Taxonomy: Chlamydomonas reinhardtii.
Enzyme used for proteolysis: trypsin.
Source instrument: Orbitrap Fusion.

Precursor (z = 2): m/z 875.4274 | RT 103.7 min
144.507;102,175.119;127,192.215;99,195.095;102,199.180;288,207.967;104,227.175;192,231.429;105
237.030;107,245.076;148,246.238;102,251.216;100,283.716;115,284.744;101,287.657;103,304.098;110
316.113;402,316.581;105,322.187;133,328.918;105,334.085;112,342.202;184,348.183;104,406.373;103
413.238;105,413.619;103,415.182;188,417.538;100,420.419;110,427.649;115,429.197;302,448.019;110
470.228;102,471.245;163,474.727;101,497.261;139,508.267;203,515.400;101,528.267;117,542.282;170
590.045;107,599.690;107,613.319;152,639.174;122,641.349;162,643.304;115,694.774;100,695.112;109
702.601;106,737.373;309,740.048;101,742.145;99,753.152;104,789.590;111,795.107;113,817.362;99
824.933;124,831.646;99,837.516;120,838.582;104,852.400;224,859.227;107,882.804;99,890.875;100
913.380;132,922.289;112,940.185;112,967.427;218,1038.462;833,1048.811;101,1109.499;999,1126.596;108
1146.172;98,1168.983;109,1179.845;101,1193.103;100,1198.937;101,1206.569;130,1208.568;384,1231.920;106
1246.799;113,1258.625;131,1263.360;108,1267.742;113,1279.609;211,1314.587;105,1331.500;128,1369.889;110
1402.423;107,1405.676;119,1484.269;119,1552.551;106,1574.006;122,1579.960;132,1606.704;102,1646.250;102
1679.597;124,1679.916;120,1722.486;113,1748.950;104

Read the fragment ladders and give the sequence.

Neutral precursor mass: 1748.840 Da, from m/z 875.4274 at charge 2+.

The y series goes from the C-terminus, and its starting value is water plus a proton (19.018):
y1 175.119: +156.101 = R
y2 322.187: +147.068 = F
y3 508.267: +186.080 = W
y? 737.373: +229.106 = possibly Q + T
y? 852.400: +115.027 = D
y? 967.427: +115.027 = D
y? 1038.462: +71.035 = A
y? 1109.499: +71.037 = A
y? 1208.568: +99.069 = V
y? 1279.609: +71.041 = A
Last y -> MH+ (whole peptide): 470.24 = a gap that this step does not resolve

Beginning at a proton (1.007), read the b ions from the N-terminus:
b2 227.175: +226.168 = possibly L/I + L/I
b3 342.202: +115.027 = D
b4 471.245: +129.043 = E
b5 542.282: +71.037 = A
b6 641.349: +99.067 = V

Together the steps give [gap 226.168]DEAVAADD[gap 229.106]WFR, with each open stretch written as its mass.

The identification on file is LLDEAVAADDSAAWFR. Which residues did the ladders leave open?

The gap of 226.168 is LL, calculated 226.168.
The gap of 229.106 is SAA, calculated 229.106.
Its calculated mass is 1748.837 Da, and the precursor gives 1748.840.

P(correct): 0.99
Matched peaks: y(10) at 1109.499 | y(9) at 1038.462 | internal-DEA at 316.113 | y(11) at 1208.568 | y(6) at 737.373 | internal-LDEA at 429.197 | a(2) at 199.180 | y(7) at 852.400 | y(8) at 967.427 | y(12) at 1279.609 | y(3) at 508.267 | b(2) at 227.175 | internal-DEAV at 415.182 | b(3) at 342.202 | b(5) at 542.282 | b(4) at 471.245 | b(6) at 641.349 | y(2) at 322.187 | y(1) at 175.119